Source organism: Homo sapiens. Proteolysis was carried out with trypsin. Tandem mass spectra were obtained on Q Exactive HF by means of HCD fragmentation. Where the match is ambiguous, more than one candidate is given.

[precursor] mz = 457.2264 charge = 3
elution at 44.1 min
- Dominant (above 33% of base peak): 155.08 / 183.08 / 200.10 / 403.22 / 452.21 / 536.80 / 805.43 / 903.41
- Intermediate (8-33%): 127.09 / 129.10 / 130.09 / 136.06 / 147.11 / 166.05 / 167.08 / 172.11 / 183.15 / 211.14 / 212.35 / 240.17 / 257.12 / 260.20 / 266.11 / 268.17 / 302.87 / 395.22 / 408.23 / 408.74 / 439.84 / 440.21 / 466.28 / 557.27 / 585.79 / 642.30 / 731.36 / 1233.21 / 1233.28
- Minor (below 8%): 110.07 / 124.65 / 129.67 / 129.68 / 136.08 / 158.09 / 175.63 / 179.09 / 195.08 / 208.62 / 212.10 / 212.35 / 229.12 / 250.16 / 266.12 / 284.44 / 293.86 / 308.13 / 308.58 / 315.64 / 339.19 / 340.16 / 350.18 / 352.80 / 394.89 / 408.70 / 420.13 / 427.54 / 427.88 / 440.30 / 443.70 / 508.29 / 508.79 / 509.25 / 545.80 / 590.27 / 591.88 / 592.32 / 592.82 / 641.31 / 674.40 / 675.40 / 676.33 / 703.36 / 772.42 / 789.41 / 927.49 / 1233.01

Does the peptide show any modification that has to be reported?
Yes, it carries phosphorylation on S10.

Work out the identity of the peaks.
110.07	immonium H
127.09	int GP-CO
129.10	y1-H2O+
130.09	y1-NH3+
147.11	y1+
155.08	int GP
172.11	a2+
183.08	b2-NH3+
183.15	int PL-CO
200.10	b2+
211.14	int PL
212.10	int PN
257.12	b3+
260.20	y2+
268.17	int GPL
340.16	int PNQ
403.22	y7-H3PO4++
452.21	y7++
466.28	y4-H3PO4+
508.29	y9-H3PO4++
536.80	y10-H3PO4++
557.27	y9++
585.79	y10++
641.31	y11-NH3++
805.43	y7-H3PO4+
903.41	y7+

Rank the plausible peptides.
- AQGPLPNQHS(+79.97)LK (confidence 0.99)

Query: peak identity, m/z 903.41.
The ion y7+ gives the peak at m/z 903.41; it corresponds to the last 7 residues (PNQHSLK), charge 1+.

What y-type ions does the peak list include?
y1, y2, y7, y9 and y10.

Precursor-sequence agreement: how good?
Against the calculated m/z of 457.2256, the error is +1.6 ppm.